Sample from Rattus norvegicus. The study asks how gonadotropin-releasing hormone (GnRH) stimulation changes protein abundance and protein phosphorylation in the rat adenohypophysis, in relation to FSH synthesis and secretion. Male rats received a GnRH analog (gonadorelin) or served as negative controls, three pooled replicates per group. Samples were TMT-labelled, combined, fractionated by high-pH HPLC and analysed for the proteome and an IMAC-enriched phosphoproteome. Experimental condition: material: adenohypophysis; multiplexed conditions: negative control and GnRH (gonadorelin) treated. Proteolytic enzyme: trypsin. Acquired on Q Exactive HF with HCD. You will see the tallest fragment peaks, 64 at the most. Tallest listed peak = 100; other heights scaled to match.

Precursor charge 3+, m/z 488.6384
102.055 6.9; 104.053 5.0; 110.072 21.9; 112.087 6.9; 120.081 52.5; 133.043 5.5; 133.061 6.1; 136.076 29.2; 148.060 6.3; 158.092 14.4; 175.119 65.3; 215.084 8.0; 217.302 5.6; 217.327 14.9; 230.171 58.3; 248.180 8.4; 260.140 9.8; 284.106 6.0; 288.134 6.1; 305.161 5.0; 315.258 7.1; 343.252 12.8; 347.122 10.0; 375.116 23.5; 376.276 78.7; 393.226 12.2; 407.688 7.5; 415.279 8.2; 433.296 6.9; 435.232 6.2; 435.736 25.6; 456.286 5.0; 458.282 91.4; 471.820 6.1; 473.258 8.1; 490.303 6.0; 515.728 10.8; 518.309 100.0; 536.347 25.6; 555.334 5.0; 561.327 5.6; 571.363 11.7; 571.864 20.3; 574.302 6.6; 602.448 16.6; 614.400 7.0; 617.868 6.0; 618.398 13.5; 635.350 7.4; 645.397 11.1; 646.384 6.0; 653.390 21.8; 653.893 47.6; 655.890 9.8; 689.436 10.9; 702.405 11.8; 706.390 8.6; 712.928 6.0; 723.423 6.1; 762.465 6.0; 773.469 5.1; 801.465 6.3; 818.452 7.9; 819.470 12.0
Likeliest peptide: [+229.1629]-LK[+229.1629]ELEAFR
ID confidence: 99%
Runners-up: nothing close
Error: +1.4 ppm
Matched intensity: 30%
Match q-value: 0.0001
Precursor neutral mass: 1462.893 Da
Stretches of unproven order: K2-E3
Fragment matches: 102.06 is immonium E, 112.09 is immonium R-NH3, 120.08 is immonium F, 158.09 is y1-NH3, 175.12 is y1, 230.17 is whole tag, 305.16 is y2-NH3, 315.26 is a1, 343.25 is b1, 393.23 is y3, 415.28 is b3++, 471.82 is b4++, 536.35 is b5++, 561.33 is y7++, 571.86 is b6++, 635.35 is y5, 645.40 is b7++